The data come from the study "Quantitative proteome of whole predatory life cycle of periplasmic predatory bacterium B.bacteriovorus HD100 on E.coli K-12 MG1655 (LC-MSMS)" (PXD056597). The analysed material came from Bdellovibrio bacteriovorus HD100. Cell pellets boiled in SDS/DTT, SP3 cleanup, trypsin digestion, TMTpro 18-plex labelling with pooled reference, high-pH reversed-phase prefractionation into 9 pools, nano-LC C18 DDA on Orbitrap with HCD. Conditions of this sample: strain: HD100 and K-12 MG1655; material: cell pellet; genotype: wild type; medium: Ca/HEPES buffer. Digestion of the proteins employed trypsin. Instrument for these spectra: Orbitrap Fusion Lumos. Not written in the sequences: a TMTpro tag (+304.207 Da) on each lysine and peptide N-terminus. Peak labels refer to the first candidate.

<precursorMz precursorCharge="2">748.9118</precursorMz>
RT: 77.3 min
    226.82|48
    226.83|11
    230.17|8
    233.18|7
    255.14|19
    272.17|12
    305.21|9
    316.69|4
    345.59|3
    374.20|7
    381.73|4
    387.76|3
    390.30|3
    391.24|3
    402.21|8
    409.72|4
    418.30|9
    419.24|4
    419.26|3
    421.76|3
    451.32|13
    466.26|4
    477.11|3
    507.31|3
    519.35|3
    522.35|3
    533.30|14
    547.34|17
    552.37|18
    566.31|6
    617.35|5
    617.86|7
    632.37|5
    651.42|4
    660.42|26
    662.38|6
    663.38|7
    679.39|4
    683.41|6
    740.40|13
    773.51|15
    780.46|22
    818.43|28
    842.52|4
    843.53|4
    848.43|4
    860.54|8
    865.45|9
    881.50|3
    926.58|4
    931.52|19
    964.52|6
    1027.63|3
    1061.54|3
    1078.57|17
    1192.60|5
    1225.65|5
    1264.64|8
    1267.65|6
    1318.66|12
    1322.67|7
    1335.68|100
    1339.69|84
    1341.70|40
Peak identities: y(2)-17 = 255.14, y(2) = 272.17, intact tag = 305.21, y(3)-17 = 402.21, y(3) = 419.24, b(1) = 419.26, b(2) = 533.30, y(4) = 566.31, b(3) = 632.37, y(5) = 679.39, precursor-17^2+ = 740.40, b(5) = 818.43, y(7)-17 = 848.43, y(7) = 865.45, b(6) = 931.52, y(8) = 964.52, b(7) = 1078.57, b(8) = 1225.65
Ranking:
- NNVDAIFFPR - 99%
Modifications: only the fixed ones
Formula: C63[13C]7H106N16[15N]2O18
Share of listed intensity explained: 24%
Source protein: Pantothenate synthetase (panC, Q6MHI2)
Protein's organism: Bdellovibrio bacteriovorus
Observed mass: 1495.809 Da
Order not shown by the fragments: D4-A5, P9-R10
Another precursor seems to contribute: LEILSTSNAETPMTK (3+), giving y(1) = 451.32, b(2) = 547.34, y(2) = 552.37, b(3) = 660.42, y(3) = 683.41, b(4) = 773.51, y(4) = 780.46, b(5) = 860.54, y(5) = 881.50